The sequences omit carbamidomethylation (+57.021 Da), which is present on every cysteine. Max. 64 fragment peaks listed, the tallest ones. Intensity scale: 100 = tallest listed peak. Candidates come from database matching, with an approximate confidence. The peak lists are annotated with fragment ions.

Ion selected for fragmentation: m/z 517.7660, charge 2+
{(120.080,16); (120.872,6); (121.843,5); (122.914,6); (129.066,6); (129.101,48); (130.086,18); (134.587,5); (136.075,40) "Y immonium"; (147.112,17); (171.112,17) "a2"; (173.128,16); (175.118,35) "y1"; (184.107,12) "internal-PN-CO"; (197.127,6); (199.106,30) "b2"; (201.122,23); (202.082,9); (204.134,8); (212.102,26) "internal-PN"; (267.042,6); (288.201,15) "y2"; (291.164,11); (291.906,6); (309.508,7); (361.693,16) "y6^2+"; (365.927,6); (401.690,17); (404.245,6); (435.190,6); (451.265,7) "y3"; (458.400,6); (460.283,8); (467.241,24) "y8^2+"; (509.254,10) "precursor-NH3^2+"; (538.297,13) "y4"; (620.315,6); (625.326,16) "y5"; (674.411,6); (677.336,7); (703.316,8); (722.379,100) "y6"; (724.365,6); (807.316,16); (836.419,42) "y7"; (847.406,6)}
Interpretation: TPNPSSYIR - confident, 99%
Monoisotopic mass: 1033.5193 Da
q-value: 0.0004
Protein: Probable coatomer subunit gamma (copg-1, Q22498)
Organism: Caenorhabditis elegans
Measured neutral mass: 1033.517 Da
Residues whose order the peaks leave open: none

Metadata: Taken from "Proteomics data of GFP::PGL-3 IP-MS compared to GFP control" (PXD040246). The sample comes from Caenorhabditis elegans. Conditions of this sample: material: embryos; treatment: heat stress (26 °C); extract: GFP-Trap immunoprecipitation. The digesting enzyme was trypsin. How were the spectra acquired? On Orbitrap Exploris 480, using HCD.